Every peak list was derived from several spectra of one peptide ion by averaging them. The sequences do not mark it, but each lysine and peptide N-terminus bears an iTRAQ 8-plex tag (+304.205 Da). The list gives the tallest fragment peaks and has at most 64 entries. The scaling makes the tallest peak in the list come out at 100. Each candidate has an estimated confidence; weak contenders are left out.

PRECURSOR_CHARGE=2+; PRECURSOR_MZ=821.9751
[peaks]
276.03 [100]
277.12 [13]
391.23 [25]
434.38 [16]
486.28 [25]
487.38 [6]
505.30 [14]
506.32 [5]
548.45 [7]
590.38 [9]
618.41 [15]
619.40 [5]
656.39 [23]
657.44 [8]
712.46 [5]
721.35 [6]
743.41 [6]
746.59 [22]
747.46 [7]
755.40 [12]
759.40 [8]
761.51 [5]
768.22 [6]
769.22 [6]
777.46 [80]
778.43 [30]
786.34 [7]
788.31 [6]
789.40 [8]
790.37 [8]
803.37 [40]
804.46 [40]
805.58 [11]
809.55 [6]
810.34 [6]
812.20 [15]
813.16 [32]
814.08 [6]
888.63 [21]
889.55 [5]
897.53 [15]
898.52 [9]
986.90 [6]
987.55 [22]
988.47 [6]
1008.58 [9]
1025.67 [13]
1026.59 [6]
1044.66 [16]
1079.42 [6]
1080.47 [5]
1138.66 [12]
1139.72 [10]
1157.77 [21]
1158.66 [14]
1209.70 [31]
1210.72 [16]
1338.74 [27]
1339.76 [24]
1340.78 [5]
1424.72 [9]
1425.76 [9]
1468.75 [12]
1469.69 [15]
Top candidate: EALQAAVGLPVDR [99%]
Modifications: only the fixed ones
Calculated mass: 1641.9357 Da
Species: Arabidopsis thaliana
Residues whose order the peaks leave open: P10-D12
Peak identities:
| m/z | ion |
|---|---|
| 434.38 | b1 |
| 486.28 | y4 |
| 505.30 | b2 |
| 506.32 | b2+i |
| 590.38 | a3 |
| 618.41 | b3 |
| 619.40 | b3+i |
| 656.39 | y6 |
| 657.44 | y6+i |
| 746.59 | b4 |
| 747.46 | b4+i |
| 755.40 | y7 |
| 789.40 | a5 |
| 809.55 | y8-NH3 |
| 813.16 | parent-H2O^2 |
| 888.63 | b6 |
| 889.55 | b6+i |
| 897.53 | y9 |
| 898.52 | y9+i |
| 987.55 | b7 |
| 988.47 | b7+i |
| 1008.58 | y10-NH3 |
| 1025.67 | y10 |
| 1044.66 | b8 |
| 1138.66 | y11 |
| 1157.77 | b9 |
| 1158.66 | b9+i |
| 1209.70 | y12 |
| 1210.72 | y12+i |
| 1468.75 | b12 |

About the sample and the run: Origin (species): Arabidopsis thaliana. Which fragmentation method? CID. Fragments were measured at unit resolution, so match them within 0.5 m/z.